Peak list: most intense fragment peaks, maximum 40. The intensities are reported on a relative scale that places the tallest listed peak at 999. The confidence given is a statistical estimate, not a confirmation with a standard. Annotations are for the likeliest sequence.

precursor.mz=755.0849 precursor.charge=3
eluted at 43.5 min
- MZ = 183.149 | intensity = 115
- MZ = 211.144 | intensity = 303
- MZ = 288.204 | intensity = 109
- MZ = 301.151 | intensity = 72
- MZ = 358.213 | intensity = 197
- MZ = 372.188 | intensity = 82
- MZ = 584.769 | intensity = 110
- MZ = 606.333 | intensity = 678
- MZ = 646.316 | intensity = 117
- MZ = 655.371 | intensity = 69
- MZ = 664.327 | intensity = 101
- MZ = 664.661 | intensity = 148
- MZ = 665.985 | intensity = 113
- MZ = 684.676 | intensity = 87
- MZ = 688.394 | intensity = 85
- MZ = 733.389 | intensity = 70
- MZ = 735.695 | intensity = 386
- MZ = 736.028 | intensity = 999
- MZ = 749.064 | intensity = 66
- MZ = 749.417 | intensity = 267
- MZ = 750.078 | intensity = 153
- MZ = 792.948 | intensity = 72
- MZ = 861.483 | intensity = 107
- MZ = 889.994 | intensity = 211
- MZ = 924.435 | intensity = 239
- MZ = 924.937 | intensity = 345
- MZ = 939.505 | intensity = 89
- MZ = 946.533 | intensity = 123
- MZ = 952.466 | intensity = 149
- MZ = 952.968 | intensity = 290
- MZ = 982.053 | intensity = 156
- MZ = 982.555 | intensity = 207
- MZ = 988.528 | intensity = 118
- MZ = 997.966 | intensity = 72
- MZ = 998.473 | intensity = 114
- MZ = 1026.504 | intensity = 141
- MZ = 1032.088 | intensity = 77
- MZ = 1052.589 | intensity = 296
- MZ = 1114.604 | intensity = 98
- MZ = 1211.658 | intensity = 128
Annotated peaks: 288.204 (y(2)), 301.151 (b(3)), 372.188 (b(4)), 606.333 (y(10)²⁺), 749.417 (p-NH3³⁺), 792.948 (y(13)²⁺), 861.483 (y(14)²⁺), 889.994 (y(15)²⁺), 939.505 (b(9)), 982.053 (y(17)²⁺), 982.555 (y(17)²⁺ 13C), 988.528 (b(18)²⁺), 1052.589 (b(10)), 1114.604 (y(9)), 1211.658 (y(10))
Match: NSVALGHFILPPAC[+57.0215]LQKEIR - very strong
Molecular formula: C102H167N29O27S
Calculated mass: 2262.2307 Da
Mass error: +1.0 ppm
Matched intensity: 37%
Bonds covered: 9 of 19
Measured neutral mass: 2262.233 Da

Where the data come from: Sample details: run type: standard. The peptide ions were fragmented by HCD. Origin: chemical peptide synthesis.